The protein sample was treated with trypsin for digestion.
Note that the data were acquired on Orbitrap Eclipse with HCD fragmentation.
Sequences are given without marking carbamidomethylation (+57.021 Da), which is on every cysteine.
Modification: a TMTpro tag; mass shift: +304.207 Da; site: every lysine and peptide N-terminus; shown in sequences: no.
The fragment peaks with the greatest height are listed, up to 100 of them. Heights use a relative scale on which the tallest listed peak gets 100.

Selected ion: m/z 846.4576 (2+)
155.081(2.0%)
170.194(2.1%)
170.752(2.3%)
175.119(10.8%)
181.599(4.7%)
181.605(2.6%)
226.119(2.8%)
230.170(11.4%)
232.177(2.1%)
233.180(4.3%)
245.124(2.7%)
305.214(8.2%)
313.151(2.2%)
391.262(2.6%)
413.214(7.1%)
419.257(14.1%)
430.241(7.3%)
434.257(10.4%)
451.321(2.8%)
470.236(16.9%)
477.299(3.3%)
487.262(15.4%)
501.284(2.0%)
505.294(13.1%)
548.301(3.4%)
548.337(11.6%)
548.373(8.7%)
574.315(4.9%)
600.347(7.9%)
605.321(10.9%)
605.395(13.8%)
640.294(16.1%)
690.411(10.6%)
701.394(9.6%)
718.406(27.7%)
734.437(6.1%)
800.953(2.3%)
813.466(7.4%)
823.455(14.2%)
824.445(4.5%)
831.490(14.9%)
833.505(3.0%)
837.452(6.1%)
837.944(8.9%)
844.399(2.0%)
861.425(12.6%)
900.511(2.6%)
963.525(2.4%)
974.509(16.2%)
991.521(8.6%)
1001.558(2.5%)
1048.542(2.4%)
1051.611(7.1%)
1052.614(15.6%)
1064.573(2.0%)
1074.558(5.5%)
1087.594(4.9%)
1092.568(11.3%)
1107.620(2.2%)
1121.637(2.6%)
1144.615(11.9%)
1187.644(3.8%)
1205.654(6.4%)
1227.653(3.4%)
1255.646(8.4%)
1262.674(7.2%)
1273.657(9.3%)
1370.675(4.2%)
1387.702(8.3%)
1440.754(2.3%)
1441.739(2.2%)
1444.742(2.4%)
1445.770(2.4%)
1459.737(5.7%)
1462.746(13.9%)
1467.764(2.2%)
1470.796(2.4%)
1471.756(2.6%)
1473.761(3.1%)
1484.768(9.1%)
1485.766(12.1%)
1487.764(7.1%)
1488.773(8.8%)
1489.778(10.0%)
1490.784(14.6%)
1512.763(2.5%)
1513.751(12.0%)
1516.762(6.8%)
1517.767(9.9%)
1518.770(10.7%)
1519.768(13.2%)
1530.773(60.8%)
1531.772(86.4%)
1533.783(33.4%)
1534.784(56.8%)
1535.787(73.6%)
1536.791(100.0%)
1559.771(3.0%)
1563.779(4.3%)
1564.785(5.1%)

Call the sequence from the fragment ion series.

The precursor ion (m/z 846.4576, charge 2+) has a neutral mass of 1690.901 Da.

y series | from C-terminus | start H2O + H+ (19.018):
y1 175.119: +156.101 = R
y? 430.241: +255.122 = unidentified residues
y? 487.262: +57.021 = G
y? 600.347: +113.085 = L/I
y? 701.394: +101.047 = T
y? 861.425: +160.031 = C(+57.02)
y? 974.509: +113.084 = L/I
y? 1087.594: +113.085 = L/I
y? 1144.615: +57.021 = G
y? 1273.657: +129.042 = maybe E
What is left from the last y ion to MH+: 418.25 = N with the terminal +304.21

b series from the N-terminal end, starting value H+ (1.007):
b1 419.257: +418.250 = N with the terminal +304.21
b2 548.301: +129.044 = maybe E
b3 605.321: +57.020 = G
b4 718.406: +113.085 = L/I
b5 831.490: +113.084 = L/I
b6 991.521: +160.031 = C(+57.02)
b7 1092.568: +101.047 = T
b8 1205.654: +113.086 = L/I
b9 1262.674: +57.020 = G

Putting the steps together: N<129.044>GLLCTLG<255.122>R. This is not a full sequence. Each L may be isoleucine.

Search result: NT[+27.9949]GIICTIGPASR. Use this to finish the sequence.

T[+27.9949] accounts for the 129.044 gap (calc. 129.043).
PAS accounts for the 255.122 gap (calc. 255.122).
Total: 1690.900 Da calculated, 1690.901 Da from the precursor.

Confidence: probable
Peak identities: y1 (175.119), int. GPA (226.119), y2-NH3 (245.124), intact tag (305.214), int. GPAS (313.151), a1 (391.262), y4-NH3 (413.214), b1 (419.257), y4 (430.241), y5-NH3 (470.236), y5 (487.262), b2 (548.301), y6 (600.347), b3 (605.321), a4 (690.411), y7 (701.394), b4 (718.406), b5 (831.490), precursor-H2O++ (837.452), precursor-NH3++ (837.944), y8-NH3 (844.399), y8 (861.425), a6 (963.525), y9 (974.509), b6 (991.521), a7 (1064.573), b7-H2O (1074.558), y10 (1087.594), b7 (1092.568), y11 (1144.615), b8-H2O (1187.644), b8 (1205.654), y12-H2O (1255.646), b9 (1262.674), y12 (1273.657)